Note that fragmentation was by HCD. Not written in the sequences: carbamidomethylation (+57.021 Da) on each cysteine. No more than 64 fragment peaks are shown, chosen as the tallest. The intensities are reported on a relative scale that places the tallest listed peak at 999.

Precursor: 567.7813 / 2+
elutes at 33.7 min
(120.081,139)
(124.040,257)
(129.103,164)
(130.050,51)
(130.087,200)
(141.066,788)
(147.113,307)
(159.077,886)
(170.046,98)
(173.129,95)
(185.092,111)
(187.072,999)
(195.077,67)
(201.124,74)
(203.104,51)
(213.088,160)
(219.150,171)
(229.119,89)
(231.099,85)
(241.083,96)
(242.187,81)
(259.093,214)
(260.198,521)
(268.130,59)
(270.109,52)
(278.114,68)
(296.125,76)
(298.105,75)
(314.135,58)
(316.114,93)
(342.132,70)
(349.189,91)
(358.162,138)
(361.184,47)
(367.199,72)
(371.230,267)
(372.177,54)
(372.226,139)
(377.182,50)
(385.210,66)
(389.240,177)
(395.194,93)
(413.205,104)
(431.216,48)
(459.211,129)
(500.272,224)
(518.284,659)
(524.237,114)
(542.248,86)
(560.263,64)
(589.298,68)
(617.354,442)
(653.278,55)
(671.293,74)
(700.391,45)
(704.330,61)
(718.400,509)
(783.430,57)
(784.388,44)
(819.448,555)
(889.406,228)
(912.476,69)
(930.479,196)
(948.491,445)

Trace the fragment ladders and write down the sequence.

The 2+ precursor at m/z 567.7813 corresponds to a neutral mass of 1133.548 Da.

Here is the y series, read from the C-terminus and starting from water plus a proton (19.018):
y1 147.113: +128.095 = K
y2 260.198: +113.085 = L/I
y3 389.240: +129.042 = E
y4 518.284: +129.044 = E
y5 617.354: +99.070 = V
y6 718.400: +101.046 = T
y7 819.448: +101.048 = T
y8 948.491: +129.043 = E
From the end of the y ladder to the whole peptide (MH+): 186.06 = a gap consistent with W, or A + D, or E + G

Here is the b series, read from the N-terminus and starting from a proton (1.007):
b(n) 187.072: +186.065 = a gap consistent with W, or A + D, or E + G
b(n) 316.114: +129.042 = E

Putting the steps together: <gap 186.065>ETTVEELK. This is not a full sequence. L is written for L/I.

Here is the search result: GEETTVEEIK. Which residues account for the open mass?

- GE: calculated 186.064, observed 186.065
Calculated mass 1133.545 Da; observed 1133.548 Da.

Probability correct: 0.99
Peak assignments: 129.103 [y1-H2O], 130.087 [y1-NH3], 147.113 [y1], 159.077 [a2], 173.129 [internal-TV-CO], 185.092 [internal-TT-H2O], 187.072 [b2], 201.124 [internal-TV], 203.104 [internal-TT], 213.088 [internal-ET-H2O], 229.119 [internal-VE], 231.099 [internal-ET], 241.083 [internal-EE-H2O], 242.187 [y2-H2O], 259.093 [internal-EE], 260.198 [y2], 298.105 [b3-H2O], 316.114 [b3], 358.162 [internal-VEE], 371.230 [y3-H2O], 372.177 [internal-EEI], 389.240 [y3], 431.216 [internal-ETTV], 459.211 [internal-TVEE], 500.272 [y4-H2O], 518.284 [y4], 617.354 [y5], 700.391 [y6-H2O], 718.400 [y6], 819.448 [y7], 930.479 [y8-H2O], 948.491 [y8]